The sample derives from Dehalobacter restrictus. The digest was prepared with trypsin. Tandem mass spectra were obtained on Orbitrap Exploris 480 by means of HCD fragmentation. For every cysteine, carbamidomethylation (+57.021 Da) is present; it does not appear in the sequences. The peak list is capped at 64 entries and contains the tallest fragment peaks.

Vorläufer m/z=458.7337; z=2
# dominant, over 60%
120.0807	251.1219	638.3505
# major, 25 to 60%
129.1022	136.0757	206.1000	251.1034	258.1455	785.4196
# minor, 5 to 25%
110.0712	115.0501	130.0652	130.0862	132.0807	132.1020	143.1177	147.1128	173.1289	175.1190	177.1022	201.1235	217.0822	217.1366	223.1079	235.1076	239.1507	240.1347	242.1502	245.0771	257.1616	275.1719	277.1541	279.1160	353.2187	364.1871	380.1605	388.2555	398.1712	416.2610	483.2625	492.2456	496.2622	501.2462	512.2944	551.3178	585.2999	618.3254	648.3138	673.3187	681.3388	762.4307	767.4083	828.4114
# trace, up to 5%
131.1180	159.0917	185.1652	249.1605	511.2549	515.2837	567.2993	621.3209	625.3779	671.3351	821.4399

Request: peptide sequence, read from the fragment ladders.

The precursor's neutral mass is 915.453 Da, given m/z 458.7337 and charge 2+.

Reading the y ions from the C-terminus, with water plus a proton (19.018) as the start:
y1 147.1128: +128.0950 = K
y2 275.1719: +128.0591 = Q
y3 388.2555: +113.0836 = L/I
y4 551.3178: +163.0623 = Y
y5 638.3505: +87.0327 = S
y6 785.4196: +147.0691 = F
Delta mass, final y ion to intact peptide (MH+): 131.04 = M

The assignment is MFSYLQK, and calculation gives its mass as 915.452 Da. These steps cannot tell L from I.

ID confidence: almost certain, 99%
Assignments: y1 at 147.1128, y2 at 275.1719, y3 at 388.2555, y4 at 551.3178, y5 at 638.3505, y6 at 785.4196, b2 at 279.1160, y1-18 at 129.1022, y1-17 at 130.0862, y2-18 at 257.1616, y2-17 at 258.1455, y5-17 at 621.3209, y6-18 at 767.4083, a2 at 251.1219, int(SY-28) at 223.1079, int(FS) at 235.1076, int(LQ) at 242.1502, int(YL-28) at 249.1605, int(SY) at 251.1034, int(YL) at 277.1541, int(SYL) at 364.1871, int(FSY-18) at 380.1605, int(FSY) at 398.1712, int(SYLQ) at 492.2456, int(FSYL) at 511.2549, immonium F at 120.0807, immonium Y at 136.0757